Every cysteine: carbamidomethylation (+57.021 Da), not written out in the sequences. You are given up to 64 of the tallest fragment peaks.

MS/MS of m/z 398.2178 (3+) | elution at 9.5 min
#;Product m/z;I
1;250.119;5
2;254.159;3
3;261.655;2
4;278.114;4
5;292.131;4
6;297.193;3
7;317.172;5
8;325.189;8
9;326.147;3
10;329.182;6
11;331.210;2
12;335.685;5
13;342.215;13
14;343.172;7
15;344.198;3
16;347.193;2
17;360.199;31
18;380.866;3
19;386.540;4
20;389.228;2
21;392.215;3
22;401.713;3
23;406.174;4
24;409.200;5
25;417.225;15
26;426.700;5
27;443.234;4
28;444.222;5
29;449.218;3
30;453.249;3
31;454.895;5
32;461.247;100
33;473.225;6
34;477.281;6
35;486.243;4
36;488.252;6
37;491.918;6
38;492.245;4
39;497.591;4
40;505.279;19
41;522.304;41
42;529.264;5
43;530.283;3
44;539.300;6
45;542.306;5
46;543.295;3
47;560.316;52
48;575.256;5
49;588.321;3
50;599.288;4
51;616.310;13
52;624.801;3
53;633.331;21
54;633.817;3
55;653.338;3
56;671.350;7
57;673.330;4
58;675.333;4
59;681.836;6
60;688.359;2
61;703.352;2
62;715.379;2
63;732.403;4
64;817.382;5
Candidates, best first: {"KVNYQVTNAR": 0.99}
Calculated monoisotopic mass: 1191.6360 Da | Precursor mass error: -3.7 ppm | Explained intensity: 68% | Backbone bonds with an ion: 5 of 9 | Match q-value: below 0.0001 | Taxon: Myxococcus xanthus | Neutral mass: 1191.632 Da | Residues whose order the peaks leave open: K1-N3, N8-R10
Fragment ions: 250.12 [int(NY-CO)]; 278.11 [int(NY)]; 292.13 [int(YQ)]; 317.17 [b5^2]; 325.19 [b3-NH3]; 329.18 [int(QVT)]; 335.69 [y6-H2O^2]; 342.22 [b3]; 343.17 [y3-NH3]; 360.20 [y3]; 392.22 [prec-H2O^3]; 406.17 [int(NYQ)]; 417.23 [b7^2]; 443.23 [y4-H2O]; 444.22 [y4-NH3]; 461.25 [y4]; 477.28 [a4]; 488.25 [b4-NH3]; 492.25 [int(YQVT)]; 505.28 [b4]; 542.31 [y5-H2O]; 543.30 [y5-NH3]; 560.32 [y5]; 616.31 [b5-NH3]; 633.33 [b5]; 671.35 [y6-NH3]; 715.38 [b6-NH3]; 732.40 [b6]

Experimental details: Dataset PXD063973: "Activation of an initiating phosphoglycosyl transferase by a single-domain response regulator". The sample was prepared from Myxococcus xanthus DK 1622. The sample: strain: DK1622 background; material: cells. Proteolysis was carried out with trypsin. For these measurements the instrument was Orbitrap Exploris 480 and fragmentation was done by HCD.